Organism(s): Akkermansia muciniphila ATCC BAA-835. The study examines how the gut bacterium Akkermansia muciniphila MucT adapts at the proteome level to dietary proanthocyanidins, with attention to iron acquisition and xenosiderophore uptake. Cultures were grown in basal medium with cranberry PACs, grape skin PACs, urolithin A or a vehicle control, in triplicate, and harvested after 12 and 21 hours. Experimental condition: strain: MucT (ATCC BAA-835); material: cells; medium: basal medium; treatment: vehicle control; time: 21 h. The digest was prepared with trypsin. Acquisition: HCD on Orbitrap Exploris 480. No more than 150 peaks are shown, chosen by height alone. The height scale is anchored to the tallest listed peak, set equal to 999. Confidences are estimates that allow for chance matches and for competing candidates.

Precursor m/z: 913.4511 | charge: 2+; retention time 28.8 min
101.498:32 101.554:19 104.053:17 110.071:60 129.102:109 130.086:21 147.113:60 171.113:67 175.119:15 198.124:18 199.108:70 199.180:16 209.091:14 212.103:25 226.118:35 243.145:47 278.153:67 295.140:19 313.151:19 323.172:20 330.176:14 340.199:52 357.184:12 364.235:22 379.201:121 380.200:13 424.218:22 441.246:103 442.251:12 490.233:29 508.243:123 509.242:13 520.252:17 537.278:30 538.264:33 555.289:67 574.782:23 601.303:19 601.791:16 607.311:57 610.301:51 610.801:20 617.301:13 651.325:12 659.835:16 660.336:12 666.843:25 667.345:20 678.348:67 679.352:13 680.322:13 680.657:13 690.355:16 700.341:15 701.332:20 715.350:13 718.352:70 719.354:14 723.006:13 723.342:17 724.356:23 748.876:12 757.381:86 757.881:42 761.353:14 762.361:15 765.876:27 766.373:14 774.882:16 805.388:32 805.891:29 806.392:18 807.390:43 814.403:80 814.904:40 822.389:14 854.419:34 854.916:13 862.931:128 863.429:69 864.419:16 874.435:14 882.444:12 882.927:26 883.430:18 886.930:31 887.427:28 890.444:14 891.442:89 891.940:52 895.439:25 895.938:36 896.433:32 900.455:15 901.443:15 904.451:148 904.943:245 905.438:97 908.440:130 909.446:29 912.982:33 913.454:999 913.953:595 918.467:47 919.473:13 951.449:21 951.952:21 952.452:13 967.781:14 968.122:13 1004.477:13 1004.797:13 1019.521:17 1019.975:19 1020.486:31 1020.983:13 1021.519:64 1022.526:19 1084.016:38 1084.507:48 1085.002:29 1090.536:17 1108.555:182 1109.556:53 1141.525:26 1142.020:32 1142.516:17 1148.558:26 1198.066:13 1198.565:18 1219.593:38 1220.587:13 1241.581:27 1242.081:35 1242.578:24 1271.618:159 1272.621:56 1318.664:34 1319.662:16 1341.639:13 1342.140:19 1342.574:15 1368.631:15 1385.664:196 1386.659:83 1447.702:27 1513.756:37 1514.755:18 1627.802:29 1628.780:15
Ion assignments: 104.05 -> immonium M, 129.10 -> y1-H2O, 130.09 -> y1-NH3, 147.11 -> y1, 171.11 -> a2, 199.11 -> b2, 212.10 -> internal PN, 243.15 -> internal NK, 278.15 -> y2, 295.14 -> b3-H2O, 313.15 -> b3, 340.20 -> internal PNK, 379.20 -> y3, 380.20 -> y3 iso1, 424.22 -> b4-NH3, 441.25 -> b4, 442.25 -> b4 iso1, 490.23 -> y4-H2O, 508.24 -> y4, 509.24 -> y4 iso1, 520.25 -> internal NKNY, 537.28 -> b5-H2O, 538.26 -> b5-NH3, 555.29 -> b5, 574.78 -> b10++, 601.79 -> b11-NH3++, 607.31 -> y5, 610.30 -> b11++, 610.80 -> b11++ iso1, 617.30 -> internal PNKNY, 651.33 -> b12-NH3++, 659.84 -> b12++, 660.34 -> b12++ iso1, 678.35 -> y6, 679.35 -> y6 iso1, 690.36 -> a6, 700.34 -> b6-H2O, 701.33 -> b6-NH3, 715.35 -> b13-H2O++, 718.35 -> b6, 719.35 -> b6 iso1, 724.36 -> b13++, 757.38 -> y13++, 757.88 -> y13++ iso1, 765.88 -> b14-H2O++, 766.37 -> b14-H2O++ iso1, 774.88 -> b14++, 805.39 -> b7, 806.39 -> b7 iso1, 807.39 -> y7, 814.40 -> y14++, 814.90 -> y14++ iso1, 854.42 -> y15-NH3++, 854.92 -> y15-NH3++ iso1, 862.93 -> y15++, 863.43 -> y15++ iso1, 900.46 -> b8-H2O, 901.44 -> b8-NH3, 904.45 -> p-H2O++, 904.94 -> p-NH3++, 905.44 -> p-NH3++ iso1, 908.44 -> y8, 909.45 -> y8 iso1, 913.45 -> p++, 913.95 -> p++ iso1, 918.47 -> b8, 919.47 -> b8 iso1, 1019.52 -> b9, 1021.52 -> y9, 1022.53 -> y9 iso1, 1090.54 -> y10-H2O, 1108.56 -> y10, 1109.56 -> y10 iso1, 1148.56 -> b10, 1219.59 -> b11, 1220.59 -> b11 iso1, 1271.62 -> y11, 1272.62 -> y11 iso1, 1318.66 -> b12, 1319.66 -> b12 iso1, 1368.63 -> y12-NH3, 1385.66 -> y12, 1386.66 -> y12 iso1, 1447.70 -> b13, 1513.76 -> y13, 1514.76 -> y13 iso1, 1627.80 -> y14
Sequence: TPNKNYSITEAVETMK
Conf.: confident
Modified residues: none
Matched intensity: 80%
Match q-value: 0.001
Order not shown by the fragments: none